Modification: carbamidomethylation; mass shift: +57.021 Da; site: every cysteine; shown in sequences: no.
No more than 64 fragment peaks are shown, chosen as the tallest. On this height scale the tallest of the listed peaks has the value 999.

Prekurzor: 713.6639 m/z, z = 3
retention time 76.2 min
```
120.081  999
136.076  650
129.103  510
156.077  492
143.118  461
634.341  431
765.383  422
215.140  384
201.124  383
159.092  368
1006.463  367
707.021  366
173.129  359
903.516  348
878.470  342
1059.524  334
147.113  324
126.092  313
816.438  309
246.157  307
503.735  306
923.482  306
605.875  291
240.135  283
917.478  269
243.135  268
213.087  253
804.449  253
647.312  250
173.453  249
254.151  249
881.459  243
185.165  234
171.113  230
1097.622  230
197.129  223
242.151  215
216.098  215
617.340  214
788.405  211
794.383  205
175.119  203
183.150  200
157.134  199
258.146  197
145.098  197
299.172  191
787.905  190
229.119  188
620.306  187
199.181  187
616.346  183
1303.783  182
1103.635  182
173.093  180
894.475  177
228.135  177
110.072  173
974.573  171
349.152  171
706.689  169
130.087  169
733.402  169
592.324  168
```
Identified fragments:
y1 +R 175.119
y2 +A 246.157
y6 647.312
y7 +F 794.383
y9 +PD 1006.463
y9²⁺ 503.735
b2 +GL 171.113
b3 +G 228.135
a2 143.118
imm(F) 120.081
imm(W) 159.092
Proposed sequence: GLGFEDWLTNPDFNTADAR
Confidence: 90%
Not ruled out: none found
Modifications: none | Molecular formula: C95H135N25O32 | Calculated monoisotopic mass: 2137.9705 Da | Matched intensity: 22% | Backbone bonds with an ion: 7 of 18 | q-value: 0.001 | Stretches of unproven order: G1-L2, F4-N10, P11-D12, N14-D17

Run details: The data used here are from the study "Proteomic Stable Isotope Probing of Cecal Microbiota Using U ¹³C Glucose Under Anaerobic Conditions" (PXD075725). Sample conditions: organism: mouse cecal microbiota; treatment: 100% U-13C glucose labelling; medium: deoxygenated M9 medium with 0.3 g/L sodium thioglycolate; setting: anaerobic incubation. The peptides come from proteins digested with trypsin. Acquisition details: instrument Orbitrap Fusion Lumos, fragmentation HCD.